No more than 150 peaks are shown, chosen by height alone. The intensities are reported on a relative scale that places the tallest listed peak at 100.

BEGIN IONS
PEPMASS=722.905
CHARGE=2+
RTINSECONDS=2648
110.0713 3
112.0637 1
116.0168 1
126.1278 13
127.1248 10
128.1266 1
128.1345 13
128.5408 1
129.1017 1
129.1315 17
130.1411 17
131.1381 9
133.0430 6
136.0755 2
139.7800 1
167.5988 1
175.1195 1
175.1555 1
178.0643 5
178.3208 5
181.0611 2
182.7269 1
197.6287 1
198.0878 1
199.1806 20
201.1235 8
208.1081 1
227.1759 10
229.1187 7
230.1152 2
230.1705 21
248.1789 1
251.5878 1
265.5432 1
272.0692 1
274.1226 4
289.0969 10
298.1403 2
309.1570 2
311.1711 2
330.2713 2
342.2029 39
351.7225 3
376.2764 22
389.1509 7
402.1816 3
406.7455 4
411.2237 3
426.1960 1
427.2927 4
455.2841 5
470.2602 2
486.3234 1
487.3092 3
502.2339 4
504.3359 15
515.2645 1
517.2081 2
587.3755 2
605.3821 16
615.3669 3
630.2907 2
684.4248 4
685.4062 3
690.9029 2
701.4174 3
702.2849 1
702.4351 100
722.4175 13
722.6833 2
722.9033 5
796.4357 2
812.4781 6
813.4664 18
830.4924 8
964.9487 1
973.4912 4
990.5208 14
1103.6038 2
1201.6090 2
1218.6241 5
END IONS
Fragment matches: 376.2764 (y1), 504.3359 (y2), 605.3821 (y3), 702.4351 (y4), 830.4924 (y5), 990.5208 (y6), 1103.6038 (y7), 1218.6241 (y8), 227.1759 (b2), 342.2029 (b3), 455.2841 (b4), 486.3234 (y2-H2O), 487.3092 (y2-NH3), 587.3755 (y3-H2O), 684.4248 (y4-H2O), 685.4062 (y4-NH3), 812.4781 (y5-H2O), 813.4664 (y5-NH3), 406.7455 (y5-H2O^2), 973.4912 (y6-NH3), 1201.6090 (y8-NH3), 199.1806 (a2), 427.2927 (a4), 722.9033 (p^2), 201.1235 (int(ID-CO)), 229.1187 (int(ID)), 230.1152 (int(TQ)), 274.1226 (int(LC[+57.0215])), 289.0969 (int(C[+57.0215]Q)), 389.1509 (int(DLC[+57.0215])), 402.1816 (int(LC[+57.0215]Q)), 502.2339 (int(IDLC[+57.0215])), 517.2081 (int(DLC[+57.0215]Q)), 133.0430 (C(cam) immonium), 230.1705 (intact tag), 126.1278 (reporter), 127.1248 (reporter), 128.1266 (reporter), 128.1345 (reporter), 129.1315 (reporter), 130.1411 (reporter), 131.1381 (reporter)
Peptide call: LIDLC[+57.0215]QPTQK[+229.1629]
How sure: near certain
Chemical formula: C60[13C]4H110N15[15N]O19S; Calculated monoisotopic mass: 1443.7958 Da; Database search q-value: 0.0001; Protein match: Structural maintenance of chromosomes protein 1A (SMC1A, Q14683); Residues: 519-528; Residues the ladder does not order: none

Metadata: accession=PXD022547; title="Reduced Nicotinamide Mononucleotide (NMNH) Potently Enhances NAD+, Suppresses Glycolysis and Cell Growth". Material from Homo sapiens was analysed. Sample details: material: cultured cells. Cleavage enzyme: trypsin. Instrument: Orbitrap Fusion Lumos; fragmentation: HCD.